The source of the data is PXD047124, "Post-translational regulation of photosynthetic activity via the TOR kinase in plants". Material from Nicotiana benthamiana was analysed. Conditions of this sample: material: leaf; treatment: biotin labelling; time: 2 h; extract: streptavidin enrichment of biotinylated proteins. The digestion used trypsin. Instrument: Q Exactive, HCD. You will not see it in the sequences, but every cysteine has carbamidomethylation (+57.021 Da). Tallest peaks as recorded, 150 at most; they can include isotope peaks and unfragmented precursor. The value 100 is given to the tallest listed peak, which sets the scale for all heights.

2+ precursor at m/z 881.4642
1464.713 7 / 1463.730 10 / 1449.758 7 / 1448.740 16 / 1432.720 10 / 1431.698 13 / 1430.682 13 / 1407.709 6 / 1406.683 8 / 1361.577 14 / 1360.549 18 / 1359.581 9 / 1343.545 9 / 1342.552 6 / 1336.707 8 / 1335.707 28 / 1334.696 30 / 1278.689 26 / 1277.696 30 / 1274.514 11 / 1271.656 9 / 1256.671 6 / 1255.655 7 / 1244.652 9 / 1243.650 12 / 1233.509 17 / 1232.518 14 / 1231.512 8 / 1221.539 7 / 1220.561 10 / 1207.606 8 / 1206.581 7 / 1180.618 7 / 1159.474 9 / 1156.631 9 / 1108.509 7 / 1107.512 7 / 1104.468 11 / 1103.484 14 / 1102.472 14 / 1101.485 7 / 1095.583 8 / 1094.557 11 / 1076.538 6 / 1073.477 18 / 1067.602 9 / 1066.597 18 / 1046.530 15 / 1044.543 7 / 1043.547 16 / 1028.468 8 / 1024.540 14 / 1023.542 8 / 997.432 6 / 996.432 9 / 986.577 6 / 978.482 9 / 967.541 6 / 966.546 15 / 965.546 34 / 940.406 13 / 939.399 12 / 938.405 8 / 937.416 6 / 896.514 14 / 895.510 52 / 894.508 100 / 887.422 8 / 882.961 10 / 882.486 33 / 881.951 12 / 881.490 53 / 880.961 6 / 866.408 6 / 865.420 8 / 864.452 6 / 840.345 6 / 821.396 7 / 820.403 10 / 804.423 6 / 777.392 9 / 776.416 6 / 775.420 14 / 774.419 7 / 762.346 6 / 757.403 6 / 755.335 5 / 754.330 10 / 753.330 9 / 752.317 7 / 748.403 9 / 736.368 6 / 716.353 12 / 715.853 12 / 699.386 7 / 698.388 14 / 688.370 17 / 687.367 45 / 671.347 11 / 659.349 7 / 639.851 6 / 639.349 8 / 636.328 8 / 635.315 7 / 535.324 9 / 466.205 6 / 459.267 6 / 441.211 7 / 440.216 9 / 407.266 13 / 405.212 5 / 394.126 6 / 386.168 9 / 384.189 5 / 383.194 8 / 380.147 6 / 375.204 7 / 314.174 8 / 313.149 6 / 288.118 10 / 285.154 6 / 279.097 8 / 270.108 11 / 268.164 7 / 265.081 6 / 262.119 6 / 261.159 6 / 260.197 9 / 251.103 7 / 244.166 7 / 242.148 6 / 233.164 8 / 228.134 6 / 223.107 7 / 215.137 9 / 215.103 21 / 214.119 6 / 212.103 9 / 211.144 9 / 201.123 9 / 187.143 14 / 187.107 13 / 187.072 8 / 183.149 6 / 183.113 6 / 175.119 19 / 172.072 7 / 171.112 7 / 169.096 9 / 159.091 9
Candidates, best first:
1. VDVNGPNTAPVYQFLK (near certain, 99%)
Formula: C81H124N20O24
Calculated mass: 1760.9097 Da
Mass error: +2.3 ppm
Share of listed intensity explained: 33%
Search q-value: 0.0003
Measured neutral mass: 1760.914 Da
Residues the ladder does not order: V1-D2, P6-N7, P10-V11, L15-K16
Explained peaks: {"187.107": "a2", "215.103": "b2", "260.197": "y2", "268.164": "internal APV", "313.149": "internal PNT", "314.174": "b3", "384.189": "internal PNTA", "386.168": "internal DVNG", "407.266": "y3", "535.324": "y4", "635.315": "internal PVYQF", "639.349": "y11 2+", "639.851": "y11 2+ iso1", "659.349": "y12-NH3 2+", "698.388": "y5", "699.386": "y5 iso1", "748.403": "internal PVYQFL", "774.419": "y14 2+", "894.508": "y7", "895.510": "y7 iso1", "896.514": "y7 iso2", "965.546": "y8", "966.546": "y8 iso1", "967.541": "y8 iso2", "1046.530": "b11-H2O", "1066.597": "y9", "1067.602": "y9 iso1", "1277.696": "y11", "1278.689": "y11 iso1", "1334.696": "y12", "1335.707": "y12 iso1", "1336.707": "y12 iso2", "1448.740": "y13"}